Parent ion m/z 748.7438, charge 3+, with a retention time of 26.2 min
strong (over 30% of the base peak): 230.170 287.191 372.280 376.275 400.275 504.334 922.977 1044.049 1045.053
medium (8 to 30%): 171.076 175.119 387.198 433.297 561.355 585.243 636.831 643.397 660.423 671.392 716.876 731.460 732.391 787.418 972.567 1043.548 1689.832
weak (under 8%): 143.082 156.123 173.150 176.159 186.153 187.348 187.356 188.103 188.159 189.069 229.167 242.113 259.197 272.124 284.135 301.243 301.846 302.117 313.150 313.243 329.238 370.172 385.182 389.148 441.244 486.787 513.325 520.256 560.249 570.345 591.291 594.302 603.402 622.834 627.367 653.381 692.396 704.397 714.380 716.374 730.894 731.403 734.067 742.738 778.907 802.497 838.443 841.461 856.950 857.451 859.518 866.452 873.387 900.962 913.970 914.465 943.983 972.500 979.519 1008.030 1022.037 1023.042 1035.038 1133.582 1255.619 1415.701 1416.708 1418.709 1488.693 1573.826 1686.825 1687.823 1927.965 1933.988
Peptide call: (+229.16)-GLP(+15.99)GTP(+15.99)GMSGRP(+15.99)GAAGVAGK(+229.16)
Match confidence: strong, 90%
Competing matches: none found
Modifications: a TMT 6/10/11-plex tag on the N-terminus, oxidation on P3, oxidation on P6, oxidation on P12 and a TMT 6/10/11-plex tag on K20; Precursor mass error: -0.1 ppm; Explained intensity: 64%; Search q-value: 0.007; Residues the ladder does not order: S9-R11
Annotation: {"int AA": 143.082, "int P(+15.99)G": 171.076, "int GM": 189.069, "intact tag": 230.170, "int P(+15.99)GA": 242.113, "a(1)": 259.197, "int P(+15.99)GT": 272.124, "b(1)": 287.191, "int P(+15.99)GM": 302.117, "int P(+15.99)GAA": 313.150, "int P(+15.99)GAAG": 370.172, "a(2)": 372.280, "y(1)": 376.275, "int P(+15.99)GMS": 389.148, "b(2)": 400.275, "y(2)": 433.297, "y(9)^2": 486.787, "y(3)": 504.334, "b(3)": 513.325, "b(4)": 570.345, "y(4)": 603.402, "b(11)^2": 636.831, "y(5)-17": 643.397, "b(5)-18": 653.381, "y(5)": 660.423, "b(5)": 671.392, "y(14)^2": 730.894, "y(6)": 731.460, "precursor-18^3": 742.738, "y(15)-17^2": 778.907, "y(15)^2": 787.418, "y(7)": 802.497, "b(7)": 841.461, "y(17)-18^2": 857.451, "y(8)": 859.518, "y(17)^2": 866.452, "y(18)-18^2": 913.970, "y(18)-17^2": 914.465, "y(18)^2": 922.977, "b(8)": 972.500, "y(9)": 972.567, "y(19)^2": 979.519, "b(11)-17": 1255.619, "y(15)": 1573.826}

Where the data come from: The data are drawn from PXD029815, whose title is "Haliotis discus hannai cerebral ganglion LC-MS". The biological material was derived from Haliotis discus hannai. Sample conditions: run type: fraction series; material: cerebral ganglion; time of day: 00:00 (group D) and 12:00 (group L) mixed in TMT set. The enzyme used for digestion was trypsin. The peptide ions were fragmented by HCD; the mass spectrometer was LTQ FT.